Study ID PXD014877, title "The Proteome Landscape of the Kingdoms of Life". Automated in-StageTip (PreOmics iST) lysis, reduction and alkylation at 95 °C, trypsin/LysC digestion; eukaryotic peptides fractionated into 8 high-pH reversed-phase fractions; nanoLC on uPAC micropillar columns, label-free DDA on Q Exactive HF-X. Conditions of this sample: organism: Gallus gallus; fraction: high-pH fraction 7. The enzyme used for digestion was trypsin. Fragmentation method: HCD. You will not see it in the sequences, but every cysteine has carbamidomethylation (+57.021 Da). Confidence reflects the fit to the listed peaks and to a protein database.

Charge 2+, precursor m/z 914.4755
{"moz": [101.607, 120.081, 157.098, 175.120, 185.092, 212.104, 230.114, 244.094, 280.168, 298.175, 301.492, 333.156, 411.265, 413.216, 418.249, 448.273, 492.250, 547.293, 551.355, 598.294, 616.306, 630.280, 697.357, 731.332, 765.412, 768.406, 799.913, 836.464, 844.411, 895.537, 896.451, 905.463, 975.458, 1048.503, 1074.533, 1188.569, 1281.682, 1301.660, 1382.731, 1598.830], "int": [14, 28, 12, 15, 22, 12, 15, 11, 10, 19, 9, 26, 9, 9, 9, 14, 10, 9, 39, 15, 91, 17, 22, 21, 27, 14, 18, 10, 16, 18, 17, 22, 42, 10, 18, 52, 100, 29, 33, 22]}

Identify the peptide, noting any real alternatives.
QTPSLINVMIDPQSER
P(correct): 90%
Competing matches: n/a

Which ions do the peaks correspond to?
616.306 y5
1188.569 y10
975.458 y8
1301.660 y11
1598.830 y14
185.092 internal PS
905.463 parent-H2O++
731.332 y6
298.175 internal PSL
799.913 y14++
1074.533 y9
844.411 y7
598.294 y5-H2O
230.114 b2
175.120 y1
157.098 internal PS-CO
212.104 b2-H2O
836.464 b8-NH3
280.168 internal PSL-H2O

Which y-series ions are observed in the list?
y1, y5, y6, y7, y8, y9, y10, y11 and y14.

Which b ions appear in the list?
b2.